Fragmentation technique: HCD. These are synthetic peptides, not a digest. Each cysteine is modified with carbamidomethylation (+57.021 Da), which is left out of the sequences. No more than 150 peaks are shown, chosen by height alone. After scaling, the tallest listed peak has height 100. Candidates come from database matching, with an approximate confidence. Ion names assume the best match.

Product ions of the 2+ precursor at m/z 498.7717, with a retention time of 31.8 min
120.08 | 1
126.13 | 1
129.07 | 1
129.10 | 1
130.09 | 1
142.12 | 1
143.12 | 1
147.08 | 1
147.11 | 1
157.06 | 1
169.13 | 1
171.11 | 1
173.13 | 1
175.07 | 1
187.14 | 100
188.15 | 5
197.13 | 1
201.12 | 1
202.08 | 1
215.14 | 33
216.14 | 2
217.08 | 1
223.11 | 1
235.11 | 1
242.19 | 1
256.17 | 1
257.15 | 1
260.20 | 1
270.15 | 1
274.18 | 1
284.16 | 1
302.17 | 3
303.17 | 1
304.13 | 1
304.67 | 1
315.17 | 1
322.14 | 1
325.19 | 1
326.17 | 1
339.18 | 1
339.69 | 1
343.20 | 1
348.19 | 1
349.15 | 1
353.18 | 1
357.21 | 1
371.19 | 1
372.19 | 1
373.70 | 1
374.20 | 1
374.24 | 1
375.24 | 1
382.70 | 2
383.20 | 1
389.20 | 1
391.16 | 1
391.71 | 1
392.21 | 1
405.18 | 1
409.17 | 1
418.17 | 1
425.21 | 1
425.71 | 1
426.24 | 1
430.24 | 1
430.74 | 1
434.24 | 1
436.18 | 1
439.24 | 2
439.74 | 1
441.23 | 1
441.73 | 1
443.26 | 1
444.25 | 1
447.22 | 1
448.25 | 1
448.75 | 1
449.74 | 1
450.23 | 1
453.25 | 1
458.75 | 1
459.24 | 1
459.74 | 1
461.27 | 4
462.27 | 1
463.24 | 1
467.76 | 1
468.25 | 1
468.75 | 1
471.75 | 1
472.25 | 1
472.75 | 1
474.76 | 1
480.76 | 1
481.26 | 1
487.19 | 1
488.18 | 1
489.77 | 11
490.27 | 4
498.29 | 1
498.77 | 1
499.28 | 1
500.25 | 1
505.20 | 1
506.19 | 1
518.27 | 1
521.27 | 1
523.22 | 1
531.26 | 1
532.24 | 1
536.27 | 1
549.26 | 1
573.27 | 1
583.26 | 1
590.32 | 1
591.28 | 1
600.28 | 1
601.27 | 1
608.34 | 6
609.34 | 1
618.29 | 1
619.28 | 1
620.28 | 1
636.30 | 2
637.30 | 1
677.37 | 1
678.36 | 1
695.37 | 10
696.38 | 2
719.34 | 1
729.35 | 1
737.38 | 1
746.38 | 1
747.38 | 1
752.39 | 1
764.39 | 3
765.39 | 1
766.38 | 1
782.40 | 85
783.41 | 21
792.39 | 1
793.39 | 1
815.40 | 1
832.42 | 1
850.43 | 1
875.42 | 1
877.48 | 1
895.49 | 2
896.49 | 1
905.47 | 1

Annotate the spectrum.
y(1) 147.11 | y(2) 260.20 | y(3) 374.24 | y(4) 461.27 | y(5) 608.34 | y(5)(2+) 304.67 | y(6) 695.37 | y(6)(2+) 348.19 | y(7) 782.40 | y(7)(2+) 391.71 | y(8) 895.49 | y(8)(2+) 448.25 | b(2) 215.14 | b(3) 302.17 | b(4) 389.20 | b(5) 536.27 | b(8) 850.43 | y(1)-18 129.10 | y(1)-17 130.09 | y(2)-18 242.19 | y(3)-17 357.21 | y(4)-18 443.26 | y(4)-17 444.25 | y(6)-18 677.37 | y(6)-18(2+) 339.18 | y(7)-18 764.39 | y(7)-18(2+) 382.70 | y(8)-18 877.48 | y(8)-18(2+) 439.24 | b(2)-18 197.13 | b(3)-18 284.16 | b(4)-18 371.19 | b(7)-18 719.34 | b(8)-18 832.42 | a(2) 187.14 | a(3) 274.18 | prec-18(2+) 489.77 | prec(2+) 498.77 | SS-28 internal 147.08 | SS-18 internal 157.06 | LS-28 internal 173.13 | SS internal 175.07 | LS internal 201.12 | SN internal 202.08 | SF internal 235.11 | SSF-18 internal 304.13 | SNL internal 315.17 | SSF internal 322.14 | FSN internal 349.15 | SSFS internal 409.17 | SFSN internal 436.18 | Imm-F 120.08 | a(2)+i 188.15 | b(2)+i 216.14 | b(3)+i 303.17 | b(4)-18+i 372.19 | y(3)+i 375.24 | y(7)-18(2+)+i 383.20 | y(7)(2+)+i 392.21 | y(8)-18(2+)+i 439.74 | y(8)(2+)+i 448.75 | y(4)+i 462.27 | prec-18(2+)+i 490.27 | prec(2+)+i 499.28 | y(5)+i 609.34 | y(6)+i 696.38 | y(7)+i 783.41 | y(8)+i 896.49

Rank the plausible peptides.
{"TLSSFSNLK": "almost certain"}

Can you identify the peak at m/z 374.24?
m/z 374.24 represents y(3), namely the last 3 residues (NLK), charge 1+.